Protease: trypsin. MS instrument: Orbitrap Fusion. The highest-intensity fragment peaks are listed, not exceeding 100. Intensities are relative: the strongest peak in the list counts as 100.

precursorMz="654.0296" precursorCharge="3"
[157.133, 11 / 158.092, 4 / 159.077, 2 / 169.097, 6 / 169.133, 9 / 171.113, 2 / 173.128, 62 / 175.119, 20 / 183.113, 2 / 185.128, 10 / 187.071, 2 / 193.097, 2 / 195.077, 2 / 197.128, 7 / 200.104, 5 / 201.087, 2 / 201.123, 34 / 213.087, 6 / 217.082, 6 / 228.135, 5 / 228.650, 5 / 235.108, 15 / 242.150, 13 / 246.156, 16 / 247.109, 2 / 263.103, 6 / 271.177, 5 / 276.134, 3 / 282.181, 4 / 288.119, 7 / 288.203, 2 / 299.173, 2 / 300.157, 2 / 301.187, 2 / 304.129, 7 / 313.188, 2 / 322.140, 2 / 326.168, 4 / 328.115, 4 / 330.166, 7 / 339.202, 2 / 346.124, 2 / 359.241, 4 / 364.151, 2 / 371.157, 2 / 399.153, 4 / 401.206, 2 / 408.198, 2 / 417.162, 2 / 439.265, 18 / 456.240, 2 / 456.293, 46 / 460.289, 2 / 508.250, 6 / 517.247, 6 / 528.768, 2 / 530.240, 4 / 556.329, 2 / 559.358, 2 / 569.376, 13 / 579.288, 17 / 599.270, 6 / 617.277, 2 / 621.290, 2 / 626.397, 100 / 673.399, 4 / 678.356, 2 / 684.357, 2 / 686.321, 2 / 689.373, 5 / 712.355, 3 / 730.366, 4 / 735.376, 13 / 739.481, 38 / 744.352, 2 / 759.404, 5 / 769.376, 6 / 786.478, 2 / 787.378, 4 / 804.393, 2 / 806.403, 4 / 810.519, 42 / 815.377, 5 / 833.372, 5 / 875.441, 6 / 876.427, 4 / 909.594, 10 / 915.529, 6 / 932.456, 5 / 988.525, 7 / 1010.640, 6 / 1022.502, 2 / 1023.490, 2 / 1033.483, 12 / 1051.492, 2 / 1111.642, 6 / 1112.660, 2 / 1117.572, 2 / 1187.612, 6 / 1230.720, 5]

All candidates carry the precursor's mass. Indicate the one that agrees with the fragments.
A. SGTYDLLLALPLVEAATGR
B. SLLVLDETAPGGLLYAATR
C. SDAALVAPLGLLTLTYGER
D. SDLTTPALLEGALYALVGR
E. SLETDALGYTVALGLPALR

Answer: E
The b and y ions that match come to 1 for A, 2 for B, 1 for C, 2 for D and 18 for E.

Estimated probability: 99%
What each peak is:
* 175.119 = y1
* 288.203 = y2
* 359.241 = y3
* 456.293 = y4
* 228.650 = y4++
* 569.376 = y5
* 626.397 = y6
* 739.481 = y7
* 810.519 = y8
* 909.594 = y9
* 1010.640 = y10
* 1230.720 = y12
* 201.123 = b2
* 330.166 = b3
* 617.277 = b6
* 730.366 = b7
* 787.378 = b8
* 1051.492 = b10
* 158.092 = y1-NH3
* 271.177 = y2-NH3
* 439.265 = y4-NH3
* 183.113 = b2-H2O
* 599.270 = b6-H2O
* 712.355 = b7-H2O
* 769.376 = b8-H2O
* 1033.483 = b10-H2O
* 173.128 = a2
* 157.133 = internal AL-CO
* 159.077 = internal DA-CO
* 169.097 = internal PA
* 171.113 = internal LG
* 185.128 = internal AL
* 187.071 = internal DA
* 217.082 = internal TD
* 282.181 = internal LPA
* 288.119 = internal TDA
* 300.157 = internal DAL
* 304.129 = internal GYT-H2O
* 322.140 = internal GYT
* 328.115 = internal ETD-H2O
* 339.202 = internal GLPA
* 346.124 = internal ETD
* 401.206 = internal TDAL
* 417.162 = internal ETDA
Looks chimeric with: IQASSDAAAALGMLAGAPVELNVTALR, charge 4, m/z 653.35; its peaks: b2 242.150, b3 313.188, y4 460.289, y5 559.358, y6 673.399, b8 744.352, y7 786.478, y8 915.529, y10 1111.642